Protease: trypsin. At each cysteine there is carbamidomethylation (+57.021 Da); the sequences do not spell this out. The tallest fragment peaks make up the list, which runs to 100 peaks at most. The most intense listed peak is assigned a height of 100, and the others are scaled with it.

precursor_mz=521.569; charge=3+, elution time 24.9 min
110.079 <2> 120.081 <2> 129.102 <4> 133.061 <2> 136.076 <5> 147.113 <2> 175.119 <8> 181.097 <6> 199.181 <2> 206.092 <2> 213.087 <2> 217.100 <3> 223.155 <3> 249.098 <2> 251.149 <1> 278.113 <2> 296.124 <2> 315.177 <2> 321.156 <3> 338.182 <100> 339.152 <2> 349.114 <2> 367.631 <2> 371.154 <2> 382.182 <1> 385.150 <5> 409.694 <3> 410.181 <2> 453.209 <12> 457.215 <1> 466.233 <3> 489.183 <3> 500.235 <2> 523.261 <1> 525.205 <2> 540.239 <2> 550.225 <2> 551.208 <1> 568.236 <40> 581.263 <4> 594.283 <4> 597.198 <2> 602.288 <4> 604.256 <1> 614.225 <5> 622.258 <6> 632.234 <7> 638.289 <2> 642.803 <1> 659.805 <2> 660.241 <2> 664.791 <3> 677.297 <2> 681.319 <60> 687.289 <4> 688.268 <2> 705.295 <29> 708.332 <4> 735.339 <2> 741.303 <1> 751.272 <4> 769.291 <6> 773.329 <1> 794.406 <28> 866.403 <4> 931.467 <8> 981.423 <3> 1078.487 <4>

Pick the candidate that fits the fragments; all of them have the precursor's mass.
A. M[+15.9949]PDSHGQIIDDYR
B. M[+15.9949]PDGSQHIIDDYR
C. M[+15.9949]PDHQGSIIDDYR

Answer: B

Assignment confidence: 0.99
Identified fragments:
y1: 175.119
y2: 338.182
y3: 453.209
y4: 568.236
y5: 681.319
y6: 794.406
y7: 931.467
y7^2+: 466.233
y10^2+: 602.288
y11^2+: 659.805
y12^2+: 708.332
b6: 632.234
b7: 769.291
b7^2+: 385.150
y2-17: 321.156
y4-18: 550.225
y4-17: 551.208
b2-64: 181.097
b3-64: 296.124
b6-18: 614.225
b7-64: 705.295
b11-18^2+: 604.256
a2: 217.100
a7: 741.303
precursor-64^3+: 500.235
int PD: 213.087
int HI-28: 223.155
int HI: 251.149
int GSQH: 410.181
int PDGSQH: 622.258
imm. Y: 136.076